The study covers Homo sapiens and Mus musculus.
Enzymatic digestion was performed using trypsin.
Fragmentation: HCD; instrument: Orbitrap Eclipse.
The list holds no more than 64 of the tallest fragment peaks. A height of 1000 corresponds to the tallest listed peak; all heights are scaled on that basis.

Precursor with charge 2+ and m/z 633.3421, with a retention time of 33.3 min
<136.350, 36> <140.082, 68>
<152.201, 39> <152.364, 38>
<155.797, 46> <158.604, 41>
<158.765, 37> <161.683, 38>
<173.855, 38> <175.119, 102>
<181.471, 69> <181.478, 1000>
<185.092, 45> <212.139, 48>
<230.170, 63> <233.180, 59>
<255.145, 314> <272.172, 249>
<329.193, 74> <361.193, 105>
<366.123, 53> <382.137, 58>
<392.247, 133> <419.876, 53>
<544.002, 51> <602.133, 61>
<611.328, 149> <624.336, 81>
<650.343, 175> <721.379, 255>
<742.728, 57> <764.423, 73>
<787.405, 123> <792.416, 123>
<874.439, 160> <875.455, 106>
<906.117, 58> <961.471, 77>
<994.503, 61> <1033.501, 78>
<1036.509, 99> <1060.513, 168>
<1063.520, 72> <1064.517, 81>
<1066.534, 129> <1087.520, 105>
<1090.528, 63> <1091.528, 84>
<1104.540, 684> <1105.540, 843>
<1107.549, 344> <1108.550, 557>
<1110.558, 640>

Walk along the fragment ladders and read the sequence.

The neutral mass of the precursor (m/z 633.3421, 2+) is 1264.670 Da.

From the C-terminus, the y series, with water plus one proton (19.018) as its origin:
y1 175.119: +156.101 = R
y2 272.172: +97.053 = P
y ion 787.405: +515.233 = an unresolved gap
y ion 874.439: +87.034 = S
Between the last y ion and the whole peptide (MH+): 391.24 = S with the terminal +304.21

b series, N-terminal end first, starting from the mass of a proton (1.007):
b1 392.247: +391.240 = S with the terminal +304.21
b ion 650.343: +258.096 = a mass that would fit E + E
b ion 721.379: +71.036 = A
b ion 792.416: +71.037 = A
b ion 994.503: +202.087 = a gap consistent with A + M, or T + T
Whole peptide (MH+, less water) minus the last b ion: 253.16 = a gap consistent with P + R

From b 650.343, y 787.405 and the neutral mass: 171.06 = a gap consistent with G + N

These singly charged ions give only part of the sequence: [+304.2071]-SS[171.06]AA[202.087]PR.

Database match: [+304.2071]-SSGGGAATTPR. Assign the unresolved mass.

GGG accounts for the 171.06 gap (calc. 171.064).
TT accounts for the 202.087 gap (calc. 202.095).
Total: 1264.670 Da calculated, 1264.670 Da from the precursor.

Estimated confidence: 0.99
Assignments: 175.119 y1, 272.172 y2, 787.405 y9, 874.439 y10, 392.247 b1, 650.343 b5, 721.379 b6, 792.416 b7, 994.503 b9, 255.145 y2-NH3, 875.455 b8-H2O, 764.423 a7, 624.336 precursor-H2O^2